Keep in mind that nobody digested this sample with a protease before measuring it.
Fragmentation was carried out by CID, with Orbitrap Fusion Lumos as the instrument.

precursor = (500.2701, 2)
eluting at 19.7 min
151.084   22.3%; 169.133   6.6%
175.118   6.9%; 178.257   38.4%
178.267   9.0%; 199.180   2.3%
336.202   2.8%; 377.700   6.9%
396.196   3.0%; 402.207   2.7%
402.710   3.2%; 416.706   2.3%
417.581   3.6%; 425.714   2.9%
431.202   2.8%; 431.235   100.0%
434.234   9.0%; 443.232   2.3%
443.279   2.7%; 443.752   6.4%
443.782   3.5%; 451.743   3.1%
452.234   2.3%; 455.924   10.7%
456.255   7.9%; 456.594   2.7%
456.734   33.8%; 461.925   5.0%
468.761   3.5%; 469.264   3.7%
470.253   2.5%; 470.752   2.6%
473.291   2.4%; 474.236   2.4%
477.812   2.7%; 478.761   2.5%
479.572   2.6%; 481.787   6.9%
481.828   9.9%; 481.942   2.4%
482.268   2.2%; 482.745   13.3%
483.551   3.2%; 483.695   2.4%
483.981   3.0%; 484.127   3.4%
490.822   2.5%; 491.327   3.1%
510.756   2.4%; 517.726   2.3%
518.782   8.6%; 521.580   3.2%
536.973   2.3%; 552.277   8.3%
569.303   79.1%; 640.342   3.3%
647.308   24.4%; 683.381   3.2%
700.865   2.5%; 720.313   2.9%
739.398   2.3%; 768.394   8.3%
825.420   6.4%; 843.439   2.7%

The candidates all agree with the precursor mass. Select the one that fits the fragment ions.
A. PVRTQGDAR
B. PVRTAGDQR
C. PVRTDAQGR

C, sequence PVRTDAQGR. Matched b and y ions by option: 6 for A, 5 for B and 9 for C.

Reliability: 99%
Peak assignments: 175.118 -> y1 | 431.235 -> y4 | 647.308 -> y6 | 402.207 -> y7^2 | 451.743 -> y8^2 | 569.303 -> b5 | 640.342 -> b6 | 768.394 -> b7 | 825.420 -> b8 | 443.232 -> y8-NH3^2 | 336.202 -> b3-NH3 | 552.277 -> b5-NH3 | 169.133 -> a2